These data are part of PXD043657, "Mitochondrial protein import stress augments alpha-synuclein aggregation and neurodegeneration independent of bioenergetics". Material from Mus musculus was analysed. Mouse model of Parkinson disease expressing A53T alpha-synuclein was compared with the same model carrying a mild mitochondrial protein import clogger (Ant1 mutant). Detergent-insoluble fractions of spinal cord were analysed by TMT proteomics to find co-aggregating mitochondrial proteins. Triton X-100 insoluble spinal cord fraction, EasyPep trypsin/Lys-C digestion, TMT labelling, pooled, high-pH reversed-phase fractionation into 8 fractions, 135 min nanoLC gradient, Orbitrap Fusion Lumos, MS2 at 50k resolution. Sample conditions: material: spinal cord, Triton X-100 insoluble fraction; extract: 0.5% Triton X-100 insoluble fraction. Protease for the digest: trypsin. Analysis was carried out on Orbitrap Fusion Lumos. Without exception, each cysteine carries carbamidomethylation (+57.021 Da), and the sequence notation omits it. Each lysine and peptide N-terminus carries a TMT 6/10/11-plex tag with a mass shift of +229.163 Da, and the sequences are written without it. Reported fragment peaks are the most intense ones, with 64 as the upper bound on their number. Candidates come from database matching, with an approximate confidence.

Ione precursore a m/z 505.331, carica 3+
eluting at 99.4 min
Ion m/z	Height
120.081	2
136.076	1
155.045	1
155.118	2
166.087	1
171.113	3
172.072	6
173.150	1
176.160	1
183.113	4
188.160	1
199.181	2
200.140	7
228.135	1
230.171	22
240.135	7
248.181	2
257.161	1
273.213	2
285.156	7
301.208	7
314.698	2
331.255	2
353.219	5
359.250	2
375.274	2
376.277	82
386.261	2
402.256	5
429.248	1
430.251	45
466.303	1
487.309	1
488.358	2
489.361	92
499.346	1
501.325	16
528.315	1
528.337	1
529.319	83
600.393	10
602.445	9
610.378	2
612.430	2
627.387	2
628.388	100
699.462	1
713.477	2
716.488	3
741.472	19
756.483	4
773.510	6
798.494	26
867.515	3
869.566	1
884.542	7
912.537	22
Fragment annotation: internal LG = 171.113; internal GN = 172.072; internal NI-28 = 200.140; internal NI = 228.135; cleaved tag = 230.171; a1 = 273.213; internal LGN = 285.156; b1 = 301.208; y1-17 = 359.250; y1 = 376.277; a2 = 402.256; b2 = 430.251; y2 = 489.361; a3 = 501.325; b3 = 529.319; a4 = 600.393; y3 = 602.445; b4-18 = 610.378; b4 = 628.388; y4-17 = 699.462; a5 = 713.477; y4 = 716.488; b5 = 741.472; y5-17 = 756.483; y5 = 773.510; b6 = 798.494; y6-17 = 869.566; a7 = 884.542; b7 = 912.537
Best match: AEVVLGNIIK
Posterior probability: 0.99
PTMs: only the fixed ones
Calculated monoisotopic mass: 1512.9645 Da
Organism: Mus musculus
Observed mass: 1512.971 Da
Order not shown by the fragments: none